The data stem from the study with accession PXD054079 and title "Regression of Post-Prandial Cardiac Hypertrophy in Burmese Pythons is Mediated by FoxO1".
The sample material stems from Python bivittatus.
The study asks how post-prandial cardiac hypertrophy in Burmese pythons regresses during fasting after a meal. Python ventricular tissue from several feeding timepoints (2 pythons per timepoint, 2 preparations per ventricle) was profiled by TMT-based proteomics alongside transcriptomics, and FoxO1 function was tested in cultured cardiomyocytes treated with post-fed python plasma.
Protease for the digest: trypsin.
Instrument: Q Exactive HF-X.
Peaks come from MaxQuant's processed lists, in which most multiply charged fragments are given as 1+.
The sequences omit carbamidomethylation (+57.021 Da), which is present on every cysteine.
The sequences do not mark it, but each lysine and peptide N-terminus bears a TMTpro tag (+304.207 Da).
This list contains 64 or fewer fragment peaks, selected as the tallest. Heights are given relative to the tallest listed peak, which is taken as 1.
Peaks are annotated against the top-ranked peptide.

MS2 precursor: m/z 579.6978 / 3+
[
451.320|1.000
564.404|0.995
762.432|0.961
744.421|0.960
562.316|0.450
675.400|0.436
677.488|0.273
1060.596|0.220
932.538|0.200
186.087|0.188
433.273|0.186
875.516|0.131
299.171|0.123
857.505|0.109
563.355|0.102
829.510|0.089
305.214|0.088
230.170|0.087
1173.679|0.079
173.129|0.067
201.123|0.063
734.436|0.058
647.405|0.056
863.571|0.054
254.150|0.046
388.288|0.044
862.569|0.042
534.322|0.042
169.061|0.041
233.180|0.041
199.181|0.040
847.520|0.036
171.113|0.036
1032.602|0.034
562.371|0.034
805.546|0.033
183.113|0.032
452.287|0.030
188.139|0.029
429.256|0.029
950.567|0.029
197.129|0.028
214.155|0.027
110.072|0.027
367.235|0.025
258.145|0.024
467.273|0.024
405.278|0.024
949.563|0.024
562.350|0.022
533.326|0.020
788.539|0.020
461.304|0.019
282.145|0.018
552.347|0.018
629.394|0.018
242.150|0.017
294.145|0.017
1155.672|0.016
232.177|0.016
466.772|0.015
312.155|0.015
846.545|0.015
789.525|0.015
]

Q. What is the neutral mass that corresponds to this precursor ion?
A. Using (m/z − 1.00728) × 3, the mass is 1736.072 Da.

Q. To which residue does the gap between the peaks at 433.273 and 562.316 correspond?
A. The spacing comes out at 129.043. That corresponds to glutamate (E), residue mass 129.043.

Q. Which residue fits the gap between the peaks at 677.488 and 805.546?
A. Taking the difference yields 128.058, in agreement with glutamine (Q), residue mass 128.059.

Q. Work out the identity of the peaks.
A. y1 at 451.320; y2 at 564.404; y3 at 677.488; y4 at 805.546; y5 at 862.569; b1 at 433.273; b2 at 562.316; b3 at 675.400; b4 at 762.432; b5 at 875.516; b6 at 932.538; b7 at 1060.596; b8 at 1173.679; b4-H2O at 744.421; b5-H2O at 857.505; b8-H2O at 1155.672; a1 at 405.278; a2 at 534.322; a3 at 647.405; a4 at 734.436; a5 at 847.520; a7 at 1032.602; internal IG at 171.113; internal LS-CO at 173.129; internal LS-H2O at 183.113; internal GQ at 186.087; internal LS at 201.123; internal QL-CO at 214.155; internal QL at 242.150; internal SIG at 258.145; internal IGQ at 299.171; cleaved tag at 305.214

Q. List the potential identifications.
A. QELSIGQLLK - confident, 99%